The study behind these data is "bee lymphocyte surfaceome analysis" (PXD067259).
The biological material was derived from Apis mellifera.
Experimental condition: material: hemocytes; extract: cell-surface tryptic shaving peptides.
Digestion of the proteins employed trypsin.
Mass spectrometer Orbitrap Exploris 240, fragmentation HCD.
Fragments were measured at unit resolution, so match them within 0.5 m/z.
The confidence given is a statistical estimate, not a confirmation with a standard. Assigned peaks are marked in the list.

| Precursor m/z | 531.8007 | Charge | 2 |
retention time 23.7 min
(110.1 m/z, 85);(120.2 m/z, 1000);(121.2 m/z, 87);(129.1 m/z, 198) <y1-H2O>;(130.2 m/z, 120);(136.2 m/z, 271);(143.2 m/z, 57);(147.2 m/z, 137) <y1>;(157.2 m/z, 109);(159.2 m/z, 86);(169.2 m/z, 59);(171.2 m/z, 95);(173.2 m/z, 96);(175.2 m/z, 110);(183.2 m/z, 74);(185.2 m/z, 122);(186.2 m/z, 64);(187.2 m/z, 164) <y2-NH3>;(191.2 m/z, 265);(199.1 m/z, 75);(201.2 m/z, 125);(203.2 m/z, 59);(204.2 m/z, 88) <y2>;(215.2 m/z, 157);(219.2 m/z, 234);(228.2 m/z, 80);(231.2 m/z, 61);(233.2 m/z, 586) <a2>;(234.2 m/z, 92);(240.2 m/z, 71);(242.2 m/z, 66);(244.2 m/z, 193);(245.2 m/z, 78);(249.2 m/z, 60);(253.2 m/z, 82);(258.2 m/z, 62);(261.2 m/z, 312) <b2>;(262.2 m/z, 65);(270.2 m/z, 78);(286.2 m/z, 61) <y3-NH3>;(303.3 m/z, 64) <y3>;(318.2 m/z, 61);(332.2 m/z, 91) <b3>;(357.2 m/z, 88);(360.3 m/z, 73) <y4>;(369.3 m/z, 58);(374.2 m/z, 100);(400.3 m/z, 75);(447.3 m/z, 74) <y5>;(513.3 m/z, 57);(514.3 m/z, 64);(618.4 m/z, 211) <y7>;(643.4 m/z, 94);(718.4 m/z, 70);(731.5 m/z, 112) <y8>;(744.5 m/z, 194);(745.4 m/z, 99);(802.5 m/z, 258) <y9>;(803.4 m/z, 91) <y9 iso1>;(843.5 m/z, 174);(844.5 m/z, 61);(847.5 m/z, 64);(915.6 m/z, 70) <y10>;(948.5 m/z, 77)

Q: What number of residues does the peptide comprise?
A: Length: 11 residues.

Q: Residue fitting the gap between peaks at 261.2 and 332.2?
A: The residue mass of alanine (A) is 71.0, which matches the gap of 71.0.

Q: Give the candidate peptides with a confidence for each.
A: FLALGNSGVGK
Conf.: 99%

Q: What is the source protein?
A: small monomeric GTPase (411260, A0A7M7R6V5), residues 9 to 19.

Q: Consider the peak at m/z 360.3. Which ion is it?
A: For m/z 360.3, the assignment is y4: the last 4 residues (GVGK), charge 1+.